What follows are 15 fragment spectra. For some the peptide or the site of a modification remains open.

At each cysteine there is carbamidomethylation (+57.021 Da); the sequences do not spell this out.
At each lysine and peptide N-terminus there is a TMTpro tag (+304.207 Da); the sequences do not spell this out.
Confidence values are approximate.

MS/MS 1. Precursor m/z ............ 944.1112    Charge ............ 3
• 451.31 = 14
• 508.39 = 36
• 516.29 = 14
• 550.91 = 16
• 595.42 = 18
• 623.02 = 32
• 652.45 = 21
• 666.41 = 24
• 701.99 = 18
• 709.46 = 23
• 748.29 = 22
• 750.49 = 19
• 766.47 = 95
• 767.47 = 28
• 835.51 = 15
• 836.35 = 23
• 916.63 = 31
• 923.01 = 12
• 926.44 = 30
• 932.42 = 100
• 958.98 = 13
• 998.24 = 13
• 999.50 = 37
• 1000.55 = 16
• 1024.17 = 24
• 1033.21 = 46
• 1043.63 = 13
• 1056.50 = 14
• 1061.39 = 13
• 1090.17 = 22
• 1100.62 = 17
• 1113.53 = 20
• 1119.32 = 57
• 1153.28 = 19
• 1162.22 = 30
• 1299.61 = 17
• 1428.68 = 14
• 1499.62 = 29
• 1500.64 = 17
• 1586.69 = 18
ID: GGESGGSYGGGEEASGSGGGYGGGSGK - 0.99
Formula: C103[13C]14H178N30[15N]4O47 | Monoisotopic mass: 2829.2935 Da | Precursor mass error: +6.5 ppm | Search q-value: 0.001 | From protein: Keratin, type I cytoskeletal 9 (KRT9, P35527) | Organism: Homo sapiens | Precursor neutral mass: 2829.312 Da | Peptide ends: one end was not made by the enzyme | Order not shown by the fragments: G1-S7, G11-E12, G16-S17, G20-Y21
Peak assignments: 451.31 -> y1, 508.39 -> y2, 550.91 -> y10++, 595.42 -> y3, 623.02 -> y12++, 652.45 -> y4, 666.41 -> y13++, 701.99 -> y14++, 709.46 -> y5, 750.49 -> b14++, 766.47 -> y6, 767.47 -> y6 iso1, 836.35 -> b7, 916.63 -> y19++, 923.01 -> b19++, 998.24 -> y20++, 999.50 -> b8, 1000.55 -> b8 iso1, 1024.17 -> b21-H2O++, 1033.21 -> b21++, 1043.63 -> y9, 1056.50 -> b9, 1090.17 -> b23++, 1100.62 -> y10, 1113.53 -> b10, 1153.28 -> b25-H2O++, 1162.22 -> b25++, 1299.61 -> b12, 1428.68 -> b13, 1499.62 -> b14, 1500.64 -> b14 iso1, 1586.69 -> b15

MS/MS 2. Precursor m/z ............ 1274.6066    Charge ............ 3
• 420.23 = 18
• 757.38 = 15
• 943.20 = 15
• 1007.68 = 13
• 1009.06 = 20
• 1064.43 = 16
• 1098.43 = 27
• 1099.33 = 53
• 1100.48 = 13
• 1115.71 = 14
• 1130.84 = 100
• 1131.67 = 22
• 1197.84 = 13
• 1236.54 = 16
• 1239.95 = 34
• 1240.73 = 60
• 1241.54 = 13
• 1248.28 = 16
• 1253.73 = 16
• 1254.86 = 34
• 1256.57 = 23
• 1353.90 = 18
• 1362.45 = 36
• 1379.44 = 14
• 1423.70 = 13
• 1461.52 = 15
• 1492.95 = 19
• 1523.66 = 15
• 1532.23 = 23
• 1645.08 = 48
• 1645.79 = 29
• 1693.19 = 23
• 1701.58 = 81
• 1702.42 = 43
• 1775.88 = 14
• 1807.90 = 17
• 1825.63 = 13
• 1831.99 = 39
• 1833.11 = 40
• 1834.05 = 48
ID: DIPELPEREEGEGEESELQN[Deamidated]TAYSNWNQPR - 0.35; alternatively DIPELPEREEGEGEESELQNTAYSNWNQPR with an M+1 precursor - 0.15; alternatively DIPELPEREEGEGEESELQ[Deamidated]NTAYSNWNQPR - 0.05
Precursor neutral mass: 3820.798 Da
Peak assignments, taking the likeliest candidate: 420.23 -> b1, 757.38 -> b10++, 943.20 -> b14++, 1007.68 -> b15++, 1064.43 -> y8, 1098.43 -> b7, 1115.71 -> b17++, 1236.54 -> y10, 1254.86 -> b8, 1353.90 -> y23-H2O++ or y23-NH3++, 1362.45 -> y23++, 1379.44 -> b22++, 1461.52 -> b23++ or y12-H2O, 1523.66 -> y26-NH3++ or y26-H2O++, 1532.23 -> y26++, 1645.08 -> y28++, 1693.19 -> y29-NH3++ or y29-H2O++, 1701.58 -> y29++, 1775.88 -> b28++

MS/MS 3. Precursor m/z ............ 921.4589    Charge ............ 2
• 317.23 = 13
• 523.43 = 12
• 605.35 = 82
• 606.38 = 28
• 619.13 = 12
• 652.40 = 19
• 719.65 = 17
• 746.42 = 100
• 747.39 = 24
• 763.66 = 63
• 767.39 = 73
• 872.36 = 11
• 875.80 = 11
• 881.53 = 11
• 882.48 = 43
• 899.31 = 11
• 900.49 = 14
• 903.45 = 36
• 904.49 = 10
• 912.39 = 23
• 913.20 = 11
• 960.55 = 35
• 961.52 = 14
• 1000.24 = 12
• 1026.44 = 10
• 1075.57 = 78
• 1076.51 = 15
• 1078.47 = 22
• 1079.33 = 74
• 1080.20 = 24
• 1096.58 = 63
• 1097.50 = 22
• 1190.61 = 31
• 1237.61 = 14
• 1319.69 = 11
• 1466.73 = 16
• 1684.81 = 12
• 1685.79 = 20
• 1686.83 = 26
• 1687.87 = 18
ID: AFEN[Deamidated]DVDALCNLR - 0.99
Formula: C72[13C]7H125N19[15N]2O27S | Monoisotopic mass: 1840.8950 Da | Precursor mass error: +4.5 ppm | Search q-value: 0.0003 | From protein: Propionyl-CoA carboxylase beta chain, mitochondrial (PCCB, P05166) | Organism: Homo sapiens | Precursor neutral mass: 1840.903 Da | Order not shown by the fragments: V6-D7, A8-R13
Peak assignments: 523.43 -> b2, 652.40 -> b3, 746.42 -> y6, 747.39 -> y6 iso1, 767.39 -> b4, 882.48 -> b5, 912.39 -> p-H2O++, 960.55 -> y8, 961.52 -> y8 iso1, 1075.57 -> y9, 1076.51 -> y9 iso1, 1078.47 -> b7-H2O, 1096.58 -> b7, 1097.50 -> b7 iso1, 1190.61 -> y10, 1319.69 -> y11, 1466.73 -> y12

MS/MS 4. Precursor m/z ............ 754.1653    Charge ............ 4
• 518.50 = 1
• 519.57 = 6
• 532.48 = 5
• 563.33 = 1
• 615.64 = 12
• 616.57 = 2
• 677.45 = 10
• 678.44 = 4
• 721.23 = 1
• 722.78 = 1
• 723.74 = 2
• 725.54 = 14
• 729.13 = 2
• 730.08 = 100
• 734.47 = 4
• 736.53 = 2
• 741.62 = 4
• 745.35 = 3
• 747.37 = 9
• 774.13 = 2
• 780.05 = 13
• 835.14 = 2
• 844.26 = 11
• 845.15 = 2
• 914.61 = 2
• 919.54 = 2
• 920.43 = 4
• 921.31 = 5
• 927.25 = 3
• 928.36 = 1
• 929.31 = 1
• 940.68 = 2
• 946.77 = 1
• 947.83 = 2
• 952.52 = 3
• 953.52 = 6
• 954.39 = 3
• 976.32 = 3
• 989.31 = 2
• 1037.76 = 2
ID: none found
Precursor neutral mass: 3012.632 Da

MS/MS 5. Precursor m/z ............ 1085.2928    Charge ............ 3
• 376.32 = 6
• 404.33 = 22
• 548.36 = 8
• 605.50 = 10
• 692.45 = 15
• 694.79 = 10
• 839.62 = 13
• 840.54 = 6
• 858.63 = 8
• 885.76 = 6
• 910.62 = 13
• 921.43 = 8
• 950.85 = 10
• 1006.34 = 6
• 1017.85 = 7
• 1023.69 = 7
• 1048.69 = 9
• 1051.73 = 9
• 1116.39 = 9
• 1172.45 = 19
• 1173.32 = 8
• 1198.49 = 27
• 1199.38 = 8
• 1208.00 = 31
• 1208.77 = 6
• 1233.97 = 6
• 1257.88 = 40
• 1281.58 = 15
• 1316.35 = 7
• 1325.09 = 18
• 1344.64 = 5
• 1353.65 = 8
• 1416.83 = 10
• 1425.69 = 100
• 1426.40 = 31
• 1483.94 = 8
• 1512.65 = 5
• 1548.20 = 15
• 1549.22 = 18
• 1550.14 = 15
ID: VPGAGTAPKPVSVACTQLAFSGPK with an M+1 precursor - 0.60; alternatively VPGAGTAPKPVSVACTQ[Deamidated]LAFSGPK - 0.40
From protein: Caskin-2 (CASKIN2, Q8WXE0) | Organism: Homo sapiens | Precursor neutral mass: 3252.857 Da (M+1 peak)
Peak assignments, taking the likeliest candidate: 376.32 -> a1, 404.33 -> b1, 548.36 -> y2, 605.50 -> y3, 692.45 -> y4, 694.79 -> b9++, 839.62 -> y5, 858.63 -> b7, 885.76 -> b13++, 910.62 -> y6, 921.43 -> b14++, 950.85 -> y23+++, 1023.69 -> y7, 1051.73 -> b16++, 1172.45 -> b18++, 1198.49 -> y17++, 1208.00 -> b19++, 1233.97 -> y18++, 1281.58 -> b20++, 1325.09 -> b21++, 1353.65 -> b22++, 1425.69 -> y23++, 1483.94 -> y11

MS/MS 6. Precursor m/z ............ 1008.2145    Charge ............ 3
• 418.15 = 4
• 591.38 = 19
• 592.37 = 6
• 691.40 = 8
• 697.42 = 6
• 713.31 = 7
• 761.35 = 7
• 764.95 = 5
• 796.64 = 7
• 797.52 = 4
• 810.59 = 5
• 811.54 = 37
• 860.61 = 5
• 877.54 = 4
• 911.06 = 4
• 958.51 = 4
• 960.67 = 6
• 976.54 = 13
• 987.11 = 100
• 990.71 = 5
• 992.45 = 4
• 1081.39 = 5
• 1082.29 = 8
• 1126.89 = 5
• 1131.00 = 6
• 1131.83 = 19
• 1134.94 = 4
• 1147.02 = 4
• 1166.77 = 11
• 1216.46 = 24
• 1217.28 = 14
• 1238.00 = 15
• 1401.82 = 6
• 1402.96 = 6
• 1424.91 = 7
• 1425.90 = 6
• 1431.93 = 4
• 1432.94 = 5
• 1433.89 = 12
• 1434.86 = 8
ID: GDVDVSVPEVEGKLEVPDM[Oxidation]NIR with an M+1 precursor - 0.80; alternatively GDVDVSVPEVEGKLEVPDM[Oxidation]N[Deamidated]IR - 0.05
From protein: Neuroblast differentiation-associated protein AHNAK (AHNAK, Q09666) | Organism: Homo sapiens | Precursor neutral mass: 3021.622 Da (M+1 peak)
Peak assignments, taking the likeliest candidate: 691.40 -> b4, 761.35 -> y6, 796.64 -> y11++, 860.61 -> y7, 877.54 -> b6, 958.51 -> b7-H2O, 960.67 -> b13++, 976.54 -> b7, 1131.00 -> b16++

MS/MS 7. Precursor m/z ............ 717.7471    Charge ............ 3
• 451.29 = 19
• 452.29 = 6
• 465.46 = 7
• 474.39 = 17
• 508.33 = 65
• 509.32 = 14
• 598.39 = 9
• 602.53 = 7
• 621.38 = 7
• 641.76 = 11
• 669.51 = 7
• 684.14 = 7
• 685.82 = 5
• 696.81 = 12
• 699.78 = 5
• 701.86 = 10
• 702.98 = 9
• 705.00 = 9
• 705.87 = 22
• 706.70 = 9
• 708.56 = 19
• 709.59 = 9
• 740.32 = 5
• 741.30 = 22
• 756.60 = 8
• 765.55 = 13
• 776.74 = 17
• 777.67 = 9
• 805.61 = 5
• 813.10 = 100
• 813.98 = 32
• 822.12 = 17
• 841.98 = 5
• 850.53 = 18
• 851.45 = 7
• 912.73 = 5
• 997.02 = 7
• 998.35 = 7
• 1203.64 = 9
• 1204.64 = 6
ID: LLSGPSQESPQTLGK with an M+1 precursor - 0.85
Formula: C82[13C]14H162N20[15N]4O30 | Monoisotopic mass: 2149.2240 Da | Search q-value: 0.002 | From protein: DNA-binding protein REPIN1 (REPIN1, Q9BWE0) | Organism: Homo sapiens | Precursor neutral mass: 2150.219 Da (M+1 peak) | Order not shown by the fragments: L1-S9, Q11-T12
Peak assignments: 451.29 -> y1, 452.29 -> y1 iso1, 474.39 -> y6++, 508.33 -> y2, 509.32 -> y2 iso1, 602.53 -> b9++, 621.38 -> y3, 641.76 -> b10-H2O++, 705.87 -> b11-H2O++, 756.60 -> b12-H2O++, 765.55 -> b12++, 813.10 -> b13-H2O++, 822.12 -> b13++, 850.53 -> y5, 851.45 -> y5 iso1, 1203.64 -> b9, 1204.64 -> b9 iso1

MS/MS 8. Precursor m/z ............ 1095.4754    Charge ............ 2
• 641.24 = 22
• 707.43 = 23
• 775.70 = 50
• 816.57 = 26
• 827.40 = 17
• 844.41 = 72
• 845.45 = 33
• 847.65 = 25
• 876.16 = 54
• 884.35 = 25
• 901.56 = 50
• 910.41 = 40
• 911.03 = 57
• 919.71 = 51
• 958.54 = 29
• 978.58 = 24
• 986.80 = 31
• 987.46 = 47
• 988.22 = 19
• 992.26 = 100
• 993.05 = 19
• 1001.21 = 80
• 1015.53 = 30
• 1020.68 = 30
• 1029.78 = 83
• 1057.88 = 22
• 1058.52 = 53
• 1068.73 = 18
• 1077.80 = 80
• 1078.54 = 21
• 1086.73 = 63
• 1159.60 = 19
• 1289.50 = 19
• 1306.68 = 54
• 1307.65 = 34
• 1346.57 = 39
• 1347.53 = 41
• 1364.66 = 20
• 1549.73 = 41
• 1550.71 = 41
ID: GGSGGSHGGGSGFGGESGGSYGGG - 0.99
Formula: C82[13C]7H129N27[15N]2O36 | Monoisotopic mass: 2188.9331 Da | Precursor mass error: +1.5 ppm | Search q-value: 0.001 | From protein: Keratin, type I cytoskeletal 9 (KRT9, P35527) | Organism: Homo sapiens | Precursor neutral mass: 2188.936 Da | Peptide ends: one end was not made by the enzyme | Order not shown by the fragments: G1-S6, S11-G12, G15-E16, S17-G18, S20-Y21
Peak assignments: 641.24 -> y8, 707.43 -> b6, 816.57 -> a7, 827.40 -> y10, 844.41 -> b7, 845.45 -> b7 iso1, 847.65 -> b18++, 876.16 -> b19++, 884.35 -> y11, 901.56 -> b8, 958.54 -> b9, 1001.21 -> b21++, 1015.53 -> b10, 1086.73 -> p-H2O++, 1159.60 -> b12, 1289.50 -> y16, 1306.68 -> b13, 1307.65 -> b13 iso1, 1346.57 -> y17, 1347.53 -> y17 iso1, 1549.73 -> b16, 1550.71 -> b16 iso1

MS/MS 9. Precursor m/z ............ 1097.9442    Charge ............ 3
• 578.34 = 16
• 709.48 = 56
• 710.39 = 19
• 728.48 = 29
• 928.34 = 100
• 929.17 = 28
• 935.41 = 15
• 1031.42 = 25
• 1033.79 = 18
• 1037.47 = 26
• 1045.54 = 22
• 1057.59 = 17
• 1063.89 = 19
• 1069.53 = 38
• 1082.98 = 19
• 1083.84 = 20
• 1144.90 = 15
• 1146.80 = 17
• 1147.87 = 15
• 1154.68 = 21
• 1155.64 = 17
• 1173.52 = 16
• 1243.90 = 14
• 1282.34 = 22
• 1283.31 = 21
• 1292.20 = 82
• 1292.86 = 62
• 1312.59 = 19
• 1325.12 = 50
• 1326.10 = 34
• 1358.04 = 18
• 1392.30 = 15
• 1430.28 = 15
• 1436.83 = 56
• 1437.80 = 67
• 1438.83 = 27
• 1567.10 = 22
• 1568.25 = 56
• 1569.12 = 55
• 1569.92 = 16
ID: SSVMPPTITGFKPN[Deamidated]APLTDLNPAASR - 0.70
Precursor neutral mass: 3290.811 Da
Peak assignments: 578.34 -> b3, 709.48 -> b4, 710.39 -> b4 iso1, 728.48 -> y7, 928.34 -> b12++, 935.41 -> y15++, 1037.47 -> y17++, 1057.59 -> y10, 1069.53 -> b15++, 1144.90 -> y19++, 1154.68 -> y11, 1155.64 -> y11 iso1, 1243.90 -> y21++, 1292.20 -> y22++, 1358.04 -> y23++, 1437.80 -> y14, 1438.83 -> y14 iso1

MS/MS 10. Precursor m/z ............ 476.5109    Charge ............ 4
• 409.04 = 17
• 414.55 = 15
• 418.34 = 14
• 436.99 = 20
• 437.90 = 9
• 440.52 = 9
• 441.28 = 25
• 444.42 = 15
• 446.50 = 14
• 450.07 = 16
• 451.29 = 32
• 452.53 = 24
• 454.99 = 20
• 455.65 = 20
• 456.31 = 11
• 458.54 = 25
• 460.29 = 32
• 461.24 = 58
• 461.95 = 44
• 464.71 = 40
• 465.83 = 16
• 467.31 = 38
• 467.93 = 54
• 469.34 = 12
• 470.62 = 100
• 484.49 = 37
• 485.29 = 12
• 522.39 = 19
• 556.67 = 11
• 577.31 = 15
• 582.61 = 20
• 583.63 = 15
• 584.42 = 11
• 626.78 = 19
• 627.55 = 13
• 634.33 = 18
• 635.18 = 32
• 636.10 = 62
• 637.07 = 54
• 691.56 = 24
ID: ESLCSTWPWK with an M+1 precursor - 0.65
Precursor neutral mass: 1902.014 Da (M+1 peak)
Peak assignments: 441.28 -> b5++, 451.29 -> y1, 634.33 -> b3, 635.18 -> y7++, 691.56 -> y8++

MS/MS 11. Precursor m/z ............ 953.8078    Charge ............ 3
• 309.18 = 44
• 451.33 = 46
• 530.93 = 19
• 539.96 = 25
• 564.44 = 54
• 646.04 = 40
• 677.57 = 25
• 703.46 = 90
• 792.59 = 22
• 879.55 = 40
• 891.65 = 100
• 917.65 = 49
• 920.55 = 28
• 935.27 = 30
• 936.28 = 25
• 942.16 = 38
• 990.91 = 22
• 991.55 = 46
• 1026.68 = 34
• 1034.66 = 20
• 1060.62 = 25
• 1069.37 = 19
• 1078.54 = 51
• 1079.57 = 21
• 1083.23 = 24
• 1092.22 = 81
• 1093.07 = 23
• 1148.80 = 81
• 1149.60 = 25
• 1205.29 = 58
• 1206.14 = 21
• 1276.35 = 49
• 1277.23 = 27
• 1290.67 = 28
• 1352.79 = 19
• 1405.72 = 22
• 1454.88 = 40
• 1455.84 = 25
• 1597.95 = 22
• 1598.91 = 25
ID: YGEHEASPDN[Deamidated]GQNEFSDIIK - 0.95
Formula: C112[13C]14H189N27[15N]4O44 | Monoisotopic mass: 2858.3856 Da | Precursor mass error: +5.6 ppm | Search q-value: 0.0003 | From protein: Utrophin (UTRN, P46939) | Organism: Homo sapiens | Precursor neutral mass: 2858.402 Da | Order not shown by the fragments: Y1-E5, P8-D9, G11-E14
Peak assignments: 451.33 -> y1, 539.96 -> b7++, 564.44 -> y2, 646.04 -> b9++, 677.57 -> y3, 703.46 -> b10++, 792.59 -> y4, 879.55 -> y5, 891.65 -> y13++, 917.65 -> b14++, 920.55 -> b5, 935.27 -> y14++, 990.91 -> b15++, 991.55 -> b6, 1026.68 -> y6, 1034.66 -> b16++, 1060.62 -> b7-H2O, 1078.54 -> b7, 1079.57 -> b7 iso1, 1083.23 -> b17-H2O++, 1092.22 -> b17++, 1148.80 -> b18++, 1205.29 -> b19++, 1290.67 -> b9, 1405.72 -> b10, 1454.88 -> y10, 1455.84 -> y10 iso1

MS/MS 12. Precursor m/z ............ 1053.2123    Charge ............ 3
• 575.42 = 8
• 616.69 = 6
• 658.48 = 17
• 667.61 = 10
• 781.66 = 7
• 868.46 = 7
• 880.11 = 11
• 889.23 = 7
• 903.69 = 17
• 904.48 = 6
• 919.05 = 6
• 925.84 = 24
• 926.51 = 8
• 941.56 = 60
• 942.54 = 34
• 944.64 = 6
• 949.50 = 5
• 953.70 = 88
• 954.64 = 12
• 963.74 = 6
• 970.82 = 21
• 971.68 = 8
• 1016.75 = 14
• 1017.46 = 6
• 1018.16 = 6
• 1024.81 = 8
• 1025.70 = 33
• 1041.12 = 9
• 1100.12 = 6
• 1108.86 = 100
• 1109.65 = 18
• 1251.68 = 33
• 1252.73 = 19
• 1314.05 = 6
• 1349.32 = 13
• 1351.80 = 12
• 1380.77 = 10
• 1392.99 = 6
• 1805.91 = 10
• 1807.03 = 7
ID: HGGSPQPLATTPLSQEPVN[Deamidated]PPSEASPTR - 0.40; alternatively HGGSPQPLATTPLSQ[Deamidated]EPVNPPSEASPTR - 0.30; alternatively HGGSPQPLATTPLSQEPVNPPSEASPTR with an M+1 precursor - 0.15
From protein: Serine/arginine repetitive matrix protein 2 (SRRM2, Q9UQ35) | Organism: Homo sapiens | Precursor neutral mass: 3156.615 Da
Peak assignments, taking the likeliest candidate: 575.42 -> b9++, 667.61 -> b11-H2O++, 781.66 -> b13++, 868.46 -> b6, 880.11 -> b15-H2O++, 889.23 -> b15++, 941.56 -> y9, 942.54 -> y9 iso1, 944.64 -> b16-H2O++, 953.70 -> b16++, 1100.12 -> b19-H2O++, 1108.86 -> b19++, 1314.05 -> b23++, 1351.80 -> b11

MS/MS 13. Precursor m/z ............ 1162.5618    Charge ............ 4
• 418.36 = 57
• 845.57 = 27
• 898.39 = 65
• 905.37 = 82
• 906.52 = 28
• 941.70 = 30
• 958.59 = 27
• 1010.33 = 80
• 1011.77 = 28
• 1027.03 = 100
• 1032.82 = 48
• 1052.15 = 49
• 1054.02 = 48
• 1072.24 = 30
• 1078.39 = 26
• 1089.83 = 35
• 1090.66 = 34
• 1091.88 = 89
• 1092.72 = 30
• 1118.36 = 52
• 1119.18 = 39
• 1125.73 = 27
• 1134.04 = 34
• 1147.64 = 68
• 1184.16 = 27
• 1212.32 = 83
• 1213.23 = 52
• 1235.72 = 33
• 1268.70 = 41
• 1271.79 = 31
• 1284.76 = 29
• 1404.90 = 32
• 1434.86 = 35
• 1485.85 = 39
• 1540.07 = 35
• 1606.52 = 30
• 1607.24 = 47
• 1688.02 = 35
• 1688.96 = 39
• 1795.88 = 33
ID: IPQDSIAEIYNQCEEQGMESPLPAEDDN[Deamidated]AIREHLCIR with an M+1 precursor - 0.80; alternatively IPQDSIAEIYNQCEEQGMESPLPAEDDNAIREHLCIR with an M+2 precursor - 0.05
From protein: Nuclear pore complex protein Nup107 (NUP107, P57740) | Organism: Homo sapiens | Precursor neutral mass: 4646.218 Da (M+1 peak)
Peak assignments, taking the likeliest candidate: 418.36 -> b1, 845.57 -> b5, 958.59 -> b6, 1011.77 -> b7-H2O, 1054.02 -> y18++, 1118.36 -> y19++, 1184.16 -> y20++, 1212.32 -> y21++, 1271.79 -> b9, 1434.86 -> b10, 1485.85 -> y25++, 1606.52 -> y27++, 1688.02 -> y28++

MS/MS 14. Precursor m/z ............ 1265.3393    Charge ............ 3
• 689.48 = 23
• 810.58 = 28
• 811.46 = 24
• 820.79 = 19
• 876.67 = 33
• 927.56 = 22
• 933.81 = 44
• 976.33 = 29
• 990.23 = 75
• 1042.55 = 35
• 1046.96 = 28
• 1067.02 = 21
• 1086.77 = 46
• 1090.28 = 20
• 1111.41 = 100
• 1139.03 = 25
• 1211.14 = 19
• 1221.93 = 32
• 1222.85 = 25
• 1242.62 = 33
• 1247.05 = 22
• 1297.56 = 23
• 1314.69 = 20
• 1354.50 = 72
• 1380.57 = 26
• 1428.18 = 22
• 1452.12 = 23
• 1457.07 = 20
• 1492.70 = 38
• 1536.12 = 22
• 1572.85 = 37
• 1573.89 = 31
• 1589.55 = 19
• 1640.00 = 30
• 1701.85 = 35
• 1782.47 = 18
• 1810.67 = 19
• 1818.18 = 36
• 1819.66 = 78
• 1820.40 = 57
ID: LEKEIETYHN[Deamidated]LLEGGQEDFESSGAGK - 0.75; alternatively LEKEIETYHNLLEGGQ[Deamidated]EDFESSGAGK - 0.10
From protein: Keratin, type I cytoskeletal 9 (KRT9, P35527) | Organism: Homo sapiens | Precursor neutral mass: 3792.996 Da
Peak assignments, taking the likeliest candidate: 810.58 -> y6, 876.67 -> b9++, 1086.77 -> y8, 1111.41 -> b13++, 1221.93 -> b5, 1297.56 -> b17++, 1354.50 -> b18++, 1428.18 -> b19++, 1492.70 -> b20++, 1536.12 -> b21++, 1572.85 -> y13, 1573.89 -> y13 iso1, 1701.85 -> y14

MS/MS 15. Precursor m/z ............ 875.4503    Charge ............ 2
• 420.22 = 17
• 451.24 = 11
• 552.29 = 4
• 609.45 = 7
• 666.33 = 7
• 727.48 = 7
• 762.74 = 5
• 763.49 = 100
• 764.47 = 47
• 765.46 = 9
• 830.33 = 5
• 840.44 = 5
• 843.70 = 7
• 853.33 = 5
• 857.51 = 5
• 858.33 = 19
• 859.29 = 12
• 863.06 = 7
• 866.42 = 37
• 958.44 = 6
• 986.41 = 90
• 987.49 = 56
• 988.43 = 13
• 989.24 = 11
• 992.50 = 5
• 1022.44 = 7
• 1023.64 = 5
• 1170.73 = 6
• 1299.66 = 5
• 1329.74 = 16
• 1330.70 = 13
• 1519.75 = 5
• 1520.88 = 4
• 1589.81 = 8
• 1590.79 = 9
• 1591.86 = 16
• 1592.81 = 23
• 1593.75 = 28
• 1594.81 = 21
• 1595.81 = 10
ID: DCFMQ[Deamidated]PGGTK - 0.70; alternatively DCFMQPGGTK with an M+1 precursor - 0.20
From protein: Zinc finger CCHC domain-containing protein 17 (ZCCHC17, Q9NP64) | Organism: Homo sapiens | Precursor neutral mass: 1748.886 Da
Peak assignments, taking the likeliest candidate: 420.22 -> b1, 451.24 -> y1, 609.45 -> y3, 727.48 -> b3, 763.49 -> y5, 764.47 -> y5 iso1, 830.33 -> a4, 840.44 -> b4-H2O, 858.33 -> b4, 859.29 -> b4 iso1, 866.42 -> p-H2O++, 1170.73 -> y8, 1299.66 -> b9, 1330.70 -> y9

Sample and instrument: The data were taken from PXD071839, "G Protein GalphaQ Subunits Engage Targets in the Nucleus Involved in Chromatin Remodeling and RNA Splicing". The sample was taken from Homo sapiens. Conditions of this sample: strain: HEK293A; material: cells; extract: streptavidin pulldown of biotinylated proteins; multiplexed conditions: Galphaq(Q209L)-TurboID, Galphaq(wild type)-TurboID, TurboID-CaaX control. The protein sample was treated with trypsin for digestion. Measured on Orbitrap Fusion (CID). MS2 resolution: low (0.5 m/z tolerance).